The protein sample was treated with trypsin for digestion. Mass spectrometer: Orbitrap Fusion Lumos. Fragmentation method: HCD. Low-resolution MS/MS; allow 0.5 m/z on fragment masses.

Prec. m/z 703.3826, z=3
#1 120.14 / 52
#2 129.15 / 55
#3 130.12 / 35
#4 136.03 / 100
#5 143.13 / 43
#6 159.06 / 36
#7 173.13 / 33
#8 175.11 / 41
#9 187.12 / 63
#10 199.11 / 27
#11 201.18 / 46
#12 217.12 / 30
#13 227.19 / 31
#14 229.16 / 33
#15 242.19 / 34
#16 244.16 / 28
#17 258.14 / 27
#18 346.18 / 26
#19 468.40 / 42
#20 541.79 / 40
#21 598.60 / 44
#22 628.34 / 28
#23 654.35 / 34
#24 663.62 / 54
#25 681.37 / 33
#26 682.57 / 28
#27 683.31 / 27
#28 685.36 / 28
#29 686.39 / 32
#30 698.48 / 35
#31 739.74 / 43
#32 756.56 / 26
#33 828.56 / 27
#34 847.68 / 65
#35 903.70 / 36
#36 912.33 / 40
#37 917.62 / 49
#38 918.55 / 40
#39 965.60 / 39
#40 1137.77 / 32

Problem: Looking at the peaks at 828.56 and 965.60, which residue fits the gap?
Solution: The gap amounts to 137.04; the matching residue is histidine (H) at residue mass 137.06.

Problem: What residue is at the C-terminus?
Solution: Arginine, symbol R.

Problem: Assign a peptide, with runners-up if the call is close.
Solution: GEVESELINTAHTNVLLLR
Confidence: 99%
Other possibilities: none

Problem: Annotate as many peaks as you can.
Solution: 159.06 (a2) | 175.11 (y1) | 187.12 (b2) | 201.18 (y3²⁺) | 258.14 (a3) | 346.18 (y9³⁺) | 683.31 (y12²⁺) | 739.74 (y13²⁺) | 828.56 (y7) | 847.68 (y15²⁺) | 912.33 (y16²⁺) | 965.60 (y8) | 1137.77 (y10)

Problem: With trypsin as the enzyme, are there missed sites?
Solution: None present.

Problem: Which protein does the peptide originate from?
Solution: Leucine zipper transcription factor-like protein 1 (A0A913Y5W2), residues 66 to 84 (other genes whose proteins hold it: 1).

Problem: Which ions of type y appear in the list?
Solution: y1, y3, y7, y8, y9, y10, y12, y13, y15 and y16.

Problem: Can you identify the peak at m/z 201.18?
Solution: That's y3²⁺ at m/z 201.18, in other words the last 3 residues (LLR), charge 2+.